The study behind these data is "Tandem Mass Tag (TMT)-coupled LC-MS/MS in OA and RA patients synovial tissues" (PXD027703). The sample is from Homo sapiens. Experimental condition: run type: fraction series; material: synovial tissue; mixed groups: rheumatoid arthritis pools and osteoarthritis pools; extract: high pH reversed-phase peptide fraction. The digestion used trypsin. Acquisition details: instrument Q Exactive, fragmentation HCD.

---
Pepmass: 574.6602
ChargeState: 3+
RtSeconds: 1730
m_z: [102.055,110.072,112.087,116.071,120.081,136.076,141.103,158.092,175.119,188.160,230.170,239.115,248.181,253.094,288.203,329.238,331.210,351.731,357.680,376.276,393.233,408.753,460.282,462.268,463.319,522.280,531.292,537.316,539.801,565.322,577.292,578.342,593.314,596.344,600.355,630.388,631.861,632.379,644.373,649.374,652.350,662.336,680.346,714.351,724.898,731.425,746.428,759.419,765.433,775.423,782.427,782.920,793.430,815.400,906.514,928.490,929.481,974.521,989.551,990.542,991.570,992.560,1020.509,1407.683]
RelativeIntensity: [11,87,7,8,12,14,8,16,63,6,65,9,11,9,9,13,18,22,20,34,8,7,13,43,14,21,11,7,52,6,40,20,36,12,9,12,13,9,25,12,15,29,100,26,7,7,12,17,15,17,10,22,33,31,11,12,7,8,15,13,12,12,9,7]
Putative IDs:
  [TMT6plex]-K[TMT6plex]DNFDIAEGVR | 99%
PTMs: a TMT 6/10/11-plex tag on the N-terminus and a TMT 6/10/11-plex tag on K1; Chemical formula: C70[13C]8H126N18[15N]2O23; Precursor mass error: +4.3 ppm; Share of listed intensity explained: 28%; Backbone bonds with an ion: 8 of 10; Taxon: Homo sapiens
What each peak is: 102.055 immonium E; 112.087 immonium R-NH3; 120.081 immonium F; 158.092 y1-NH3; 175.119 y1; 230.170 whole tag; 331.210 y3; 351.731 b2++; 408.753 b3++; 531.292 y5; 539.801 b5++; 596.344 b6++; 631.861 b7++; 644.373 y6; 724.898 b9++; 1020.509 y9
Looks chimeric with: [TMT6plex]-YEASILTHDSSIR, charge 3, m/z 574.31; its peaks: 288.203 y2; 462.268 y4; 522.280 b2; 577.292 y5; 593.314 b3; 680.346 b4; 714.351 y6; 793.430 b5; 815.400 y7; 906.514 b6; 928.490 y8